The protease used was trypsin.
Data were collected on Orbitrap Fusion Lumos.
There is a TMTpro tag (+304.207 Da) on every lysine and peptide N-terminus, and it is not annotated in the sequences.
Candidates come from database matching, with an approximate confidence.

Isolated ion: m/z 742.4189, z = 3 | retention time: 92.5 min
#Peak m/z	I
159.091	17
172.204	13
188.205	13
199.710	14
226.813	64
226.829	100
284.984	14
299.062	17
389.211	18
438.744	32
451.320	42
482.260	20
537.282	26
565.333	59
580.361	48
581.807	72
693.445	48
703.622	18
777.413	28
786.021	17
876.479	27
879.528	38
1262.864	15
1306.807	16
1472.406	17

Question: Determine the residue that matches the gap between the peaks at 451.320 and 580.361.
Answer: A difference of 129.041 is observed; it matches glutamate (E), residue mass 129.043.

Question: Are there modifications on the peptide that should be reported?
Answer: Yes; oxidation on M1.

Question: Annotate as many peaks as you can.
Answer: 451.320: y1 +K; 580.361: y2 +E; 693.445: y3 +L; 879.528: y4 +W; 565.333: b2 +M(ox)I; 777.413: b4 +PD; 876.479: b5 +V; 159.091: imm W

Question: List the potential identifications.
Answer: M(ox)IPDVSQALAWLEK, 99%

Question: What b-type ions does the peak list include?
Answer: b2, b4 and b5.

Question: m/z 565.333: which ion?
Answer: Identity of m/z 565.333: b2 - the first 2 residues (MI), charge 1+.

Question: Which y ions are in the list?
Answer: y1, y2, y3 and y4.

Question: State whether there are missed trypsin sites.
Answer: No missed cleavages.